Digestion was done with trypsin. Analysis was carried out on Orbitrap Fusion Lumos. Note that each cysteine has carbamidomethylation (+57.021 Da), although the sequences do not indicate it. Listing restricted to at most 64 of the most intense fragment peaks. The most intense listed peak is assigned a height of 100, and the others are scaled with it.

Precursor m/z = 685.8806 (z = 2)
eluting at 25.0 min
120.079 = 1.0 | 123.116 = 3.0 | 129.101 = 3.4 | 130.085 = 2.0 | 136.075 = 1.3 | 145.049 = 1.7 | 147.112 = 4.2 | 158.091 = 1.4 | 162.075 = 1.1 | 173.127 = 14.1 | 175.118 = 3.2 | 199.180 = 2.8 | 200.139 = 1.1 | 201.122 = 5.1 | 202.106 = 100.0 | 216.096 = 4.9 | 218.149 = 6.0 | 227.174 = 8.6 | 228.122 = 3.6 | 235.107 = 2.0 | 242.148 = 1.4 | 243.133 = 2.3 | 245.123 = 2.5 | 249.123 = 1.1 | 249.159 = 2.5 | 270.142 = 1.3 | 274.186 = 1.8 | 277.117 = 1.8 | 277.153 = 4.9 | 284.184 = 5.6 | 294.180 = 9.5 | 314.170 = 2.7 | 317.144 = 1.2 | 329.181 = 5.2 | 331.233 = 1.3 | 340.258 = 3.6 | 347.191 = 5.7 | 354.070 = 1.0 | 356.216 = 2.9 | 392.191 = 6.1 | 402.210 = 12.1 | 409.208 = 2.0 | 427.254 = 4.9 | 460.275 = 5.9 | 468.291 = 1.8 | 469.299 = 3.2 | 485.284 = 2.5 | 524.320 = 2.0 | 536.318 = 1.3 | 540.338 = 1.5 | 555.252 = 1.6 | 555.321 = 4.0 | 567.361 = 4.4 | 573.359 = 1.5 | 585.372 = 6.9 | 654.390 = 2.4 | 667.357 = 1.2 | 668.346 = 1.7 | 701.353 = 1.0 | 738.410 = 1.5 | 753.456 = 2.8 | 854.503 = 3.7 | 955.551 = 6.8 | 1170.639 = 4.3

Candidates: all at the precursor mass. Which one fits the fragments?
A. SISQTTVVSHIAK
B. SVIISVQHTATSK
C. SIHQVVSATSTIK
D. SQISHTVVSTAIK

A = SISQTTVVSHIAK. Ion matches (b and y): 11 for A, 1 for B, 3 for C and 5 for D.

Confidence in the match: very strong, 99%
Fragment ions: a_2 = 173.127, y_9 = 955.551, y_2 = 218.149, b_2 = 201.122, y_11 = 1170.639, y_1 = 147.112, y_5 = 555.321, y_8 = 854.503, y_1-H2O = 129.101, y_7 = 753.456, y_6 = 654.390, y_1-NH3 = 130.085, y_4 = 468.291, b_3-H2O = 270.142, y_3 = 331.233, y_2-H2O = 200.139